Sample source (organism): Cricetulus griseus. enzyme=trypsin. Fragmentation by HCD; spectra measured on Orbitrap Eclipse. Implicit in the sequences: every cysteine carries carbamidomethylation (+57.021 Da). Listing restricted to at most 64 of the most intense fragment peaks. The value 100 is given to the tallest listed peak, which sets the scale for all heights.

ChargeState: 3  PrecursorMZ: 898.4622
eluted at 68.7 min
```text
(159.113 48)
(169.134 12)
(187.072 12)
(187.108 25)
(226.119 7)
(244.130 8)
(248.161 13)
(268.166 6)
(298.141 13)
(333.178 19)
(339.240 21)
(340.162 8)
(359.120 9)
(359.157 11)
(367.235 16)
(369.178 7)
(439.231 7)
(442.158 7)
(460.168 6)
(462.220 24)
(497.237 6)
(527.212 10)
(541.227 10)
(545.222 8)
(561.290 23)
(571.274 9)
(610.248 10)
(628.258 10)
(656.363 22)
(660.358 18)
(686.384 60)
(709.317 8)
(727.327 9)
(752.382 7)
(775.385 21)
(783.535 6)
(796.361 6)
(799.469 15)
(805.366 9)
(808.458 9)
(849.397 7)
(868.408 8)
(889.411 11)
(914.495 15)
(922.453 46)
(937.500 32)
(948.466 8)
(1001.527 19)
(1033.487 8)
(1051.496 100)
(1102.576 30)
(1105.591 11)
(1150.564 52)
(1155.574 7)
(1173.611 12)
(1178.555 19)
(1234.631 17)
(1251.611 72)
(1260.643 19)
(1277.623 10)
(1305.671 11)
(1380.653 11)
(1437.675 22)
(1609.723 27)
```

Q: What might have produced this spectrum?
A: LGPVPSGTVEPAEAQSATSDLPQNVTK
Assignment confidence: 0.99
Alternative assignments: none

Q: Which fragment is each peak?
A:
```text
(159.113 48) unassigned
(169.134 12) unassigned
(187.072 12) unassigned
(187.108 25) unassigned
(226.119 7) unassigned
(244.130 8) unassigned
(248.161 13) y2
(268.166 6) b3
(298.141 13) int(EPA)
(333.178 19) unassigned
(339.240 21) a4
(340.162 8) int(PQN)
(359.120 9) unassigned
(359.157 11) unassigned
(367.235 16) b4
(369.178 7) int(PAEA)
(439.231 7) int(PQNV)
(442.158 7) unassigned
(460.168 6) unassigned
(462.220 24) unassigned
(497.237 6) int(PAEAQ)
(527.212 10) unassigned
(541.227 10) unassigned
(545.222 8) unassigned
(561.290 23) unassigned
(571.274 9) int(PSGTVE)
(610.248 10) unassigned
(628.258 10) unassigned
(656.363 22) unassigned
(660.358 18) unassigned
(686.384 60) y6
(709.317 8) unassigned
(727.327 9) unassigned
(752.382 7) unassigned
(775.385 21) unassigned
(783.535 6) unassigned
(796.361 6) unassigned
(799.469 15) y7
(805.366 9) unassigned
(808.458 9) b9
(849.397 7) unassigned
(868.408 8) unassigned
(889.411 11) unassigned
(914.495 15) y8
(922.453 46) unassigned
(937.500 32) b10
(948.466 8) unassigned
(1001.527 19) y9
(1033.487 8) unassigned
(1051.496 100) unassigned
(1102.576 30) y10
(1105.591 11) b12
(1150.564 52) unassigned
(1155.574 7) unassigned
(1173.611 12) y11
(1178.555 19) unassigned
(1234.631 17) b13
(1251.611 72) unassigned
(1260.643 19) y12
(1277.623 10) unassigned
(1305.671 11) b14
(1380.653 11) unassigned
(1437.675 22) unassigned
(1609.723 27) unassigned
```
Probable second peptide in the scan: SVGDGETVEFDVVEGEK/2 at m/z 898.42, with 187.11 b2; 244.13 b3; 333.18 y3; 359.16 b4; 462.22 y4; 545.22 b6; 561.29 y5; 660.36 y6; 775.39 y7; 922.45 y8; 1051.50 y9; 1150.56 y10; 1251.61 y11; 1380.65 y12; 1437.68 y13; 1609.72 y15